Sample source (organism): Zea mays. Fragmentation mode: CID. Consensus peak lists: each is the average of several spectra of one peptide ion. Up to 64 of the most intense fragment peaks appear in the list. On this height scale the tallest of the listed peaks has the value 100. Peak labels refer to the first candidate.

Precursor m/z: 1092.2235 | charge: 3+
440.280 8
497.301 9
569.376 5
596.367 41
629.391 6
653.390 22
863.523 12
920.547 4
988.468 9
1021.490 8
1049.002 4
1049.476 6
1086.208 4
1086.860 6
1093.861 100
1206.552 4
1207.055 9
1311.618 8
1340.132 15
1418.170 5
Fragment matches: y_22++ 1206.552; y_24++ 1311.618; y_25++ 1340.132; y_27++ 1418.170; y_28+++ 988.468; y_29+++ 1021.490; b_4 440.280; b_5 497.301; b_6 596.367; b_7 653.390; b_9 863.523; b_10 920.547; parent-H2O+++ 1086.208; y_22++ M+1 1207.055
Sequence: VLVQGVGPIGC(cam)VPAELALHSLDGTC(cam)DAELQR
Chance of being right: 60%
Close rivals: something else (40%)